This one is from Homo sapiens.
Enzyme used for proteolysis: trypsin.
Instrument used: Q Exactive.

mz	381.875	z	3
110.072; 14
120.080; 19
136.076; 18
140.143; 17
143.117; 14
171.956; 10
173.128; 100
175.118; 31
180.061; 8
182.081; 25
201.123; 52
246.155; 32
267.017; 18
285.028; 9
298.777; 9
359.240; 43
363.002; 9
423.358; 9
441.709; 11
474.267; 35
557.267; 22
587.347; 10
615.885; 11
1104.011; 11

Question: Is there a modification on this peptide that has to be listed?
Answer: Yes: a diglycine remnant of ubiquitin on K1.

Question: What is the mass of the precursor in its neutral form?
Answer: From (m/z − 1.00728) × 3 we get 1142.603 Da.

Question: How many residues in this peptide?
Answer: 9 amino acid residues.

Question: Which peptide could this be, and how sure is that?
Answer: K[GG]QADLDLAR
Estimated probability: 0.99

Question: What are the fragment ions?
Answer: y1+ 175.12 | y2+ 246.16 | y3+ 359.24 | y4+ 474.27 | y5+ 587.35 | b4+ 557.27